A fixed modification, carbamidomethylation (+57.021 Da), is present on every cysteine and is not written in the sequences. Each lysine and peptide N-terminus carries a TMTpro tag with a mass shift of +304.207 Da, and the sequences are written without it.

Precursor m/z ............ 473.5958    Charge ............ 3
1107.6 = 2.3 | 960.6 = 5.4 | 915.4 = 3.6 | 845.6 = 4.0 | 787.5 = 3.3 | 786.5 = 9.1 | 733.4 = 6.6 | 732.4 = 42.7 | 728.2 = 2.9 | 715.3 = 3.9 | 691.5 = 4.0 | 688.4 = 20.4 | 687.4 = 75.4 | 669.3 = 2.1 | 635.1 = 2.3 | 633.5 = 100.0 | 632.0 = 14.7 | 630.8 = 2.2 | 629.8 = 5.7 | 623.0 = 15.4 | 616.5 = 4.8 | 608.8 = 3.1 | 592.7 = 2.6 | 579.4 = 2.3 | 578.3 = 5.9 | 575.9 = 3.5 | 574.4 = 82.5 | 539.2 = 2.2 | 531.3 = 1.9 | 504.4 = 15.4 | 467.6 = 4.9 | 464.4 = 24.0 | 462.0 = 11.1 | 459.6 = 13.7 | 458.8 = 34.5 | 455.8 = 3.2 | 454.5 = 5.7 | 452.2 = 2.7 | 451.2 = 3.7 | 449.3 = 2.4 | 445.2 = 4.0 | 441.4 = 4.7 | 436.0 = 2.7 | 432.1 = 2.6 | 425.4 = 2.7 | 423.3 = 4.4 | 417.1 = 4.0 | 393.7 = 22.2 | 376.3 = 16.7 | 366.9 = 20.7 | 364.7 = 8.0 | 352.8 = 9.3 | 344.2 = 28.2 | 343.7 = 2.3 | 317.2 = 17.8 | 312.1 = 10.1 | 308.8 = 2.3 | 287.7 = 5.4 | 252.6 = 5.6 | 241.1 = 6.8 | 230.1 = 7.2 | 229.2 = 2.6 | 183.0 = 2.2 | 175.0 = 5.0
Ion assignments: y2 at 312.1, y4 at 574.4, y4++ at 287.7, y5 at 687.4, y5++ at 344.2, y6 at 786.5, y6++ at 393.7, b1 at 376.3, b2 at 504.4, b3 at 633.5, b3++ at 317.2, b4 at 732.4, b4++ at 366.9, b5 at 845.6, b5++ at 423.3, b6 at 960.6, b7 at 1107.6, b8++ at 623.0, y3-H2O at 441.4, b3-NH3 at 616.5, y5 13C at 688.4, b4 13C at 733.4, y6 13C at 787.5
ID: AQEVLDFHR [99%]
Elemental formula: C57[13C]7H100N16[15N]2O18
Monoisotopic mass: 1417.7639 Da
Precursor mass error: +1.2 ppm
Intensity explained: 69%
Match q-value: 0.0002
From protein: Retinol-binding protein 3 (Rbp3, P49194)
Measured neutral mass: 1417.766 Da
Residues the ladder does not order: none

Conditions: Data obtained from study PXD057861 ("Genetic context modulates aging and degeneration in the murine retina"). The sample was prepared from Mus musculus. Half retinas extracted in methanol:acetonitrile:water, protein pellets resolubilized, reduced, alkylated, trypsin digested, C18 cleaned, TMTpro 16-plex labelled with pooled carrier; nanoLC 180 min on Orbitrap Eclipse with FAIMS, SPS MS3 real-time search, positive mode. Proteolysis was carried out with trypsin. Tandem mass spectra were obtained on Orbitrap Eclipse by means of CID fragmentation. Expect fragment mass errors of up to 0.5 m/z.